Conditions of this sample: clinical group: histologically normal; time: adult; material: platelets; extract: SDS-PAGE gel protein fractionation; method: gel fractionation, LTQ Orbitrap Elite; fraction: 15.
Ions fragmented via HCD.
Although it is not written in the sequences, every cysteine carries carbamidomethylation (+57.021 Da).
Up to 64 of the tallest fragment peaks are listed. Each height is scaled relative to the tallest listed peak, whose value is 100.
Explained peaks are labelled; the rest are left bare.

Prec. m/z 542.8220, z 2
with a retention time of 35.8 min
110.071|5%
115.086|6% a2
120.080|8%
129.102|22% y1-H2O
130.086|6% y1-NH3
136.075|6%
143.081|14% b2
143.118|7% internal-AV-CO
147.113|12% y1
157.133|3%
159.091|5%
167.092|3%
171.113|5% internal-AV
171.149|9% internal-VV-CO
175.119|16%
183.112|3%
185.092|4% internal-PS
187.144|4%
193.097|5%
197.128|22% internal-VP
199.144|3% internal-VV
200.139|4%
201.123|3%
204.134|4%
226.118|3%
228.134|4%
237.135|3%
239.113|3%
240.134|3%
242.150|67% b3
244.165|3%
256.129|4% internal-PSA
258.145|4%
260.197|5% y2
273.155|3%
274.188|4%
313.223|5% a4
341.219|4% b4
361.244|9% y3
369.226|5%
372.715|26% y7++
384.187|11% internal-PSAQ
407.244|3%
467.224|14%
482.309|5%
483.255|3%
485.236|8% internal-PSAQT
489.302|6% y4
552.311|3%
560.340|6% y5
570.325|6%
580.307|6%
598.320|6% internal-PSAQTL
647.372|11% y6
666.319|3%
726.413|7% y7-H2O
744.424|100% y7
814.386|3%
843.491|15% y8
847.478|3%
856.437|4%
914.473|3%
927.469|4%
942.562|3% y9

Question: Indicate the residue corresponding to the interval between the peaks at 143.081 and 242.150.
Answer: Here the gap is 99.069, a match for valine (V) with its residue mass of 99.068.

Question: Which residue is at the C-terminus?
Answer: Lysine, symbol K.

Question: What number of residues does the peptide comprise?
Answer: Number of residues: 11.

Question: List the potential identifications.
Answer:
1) AAVVPSAQTLK: 99%

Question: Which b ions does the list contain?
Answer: b2, b3 and b4.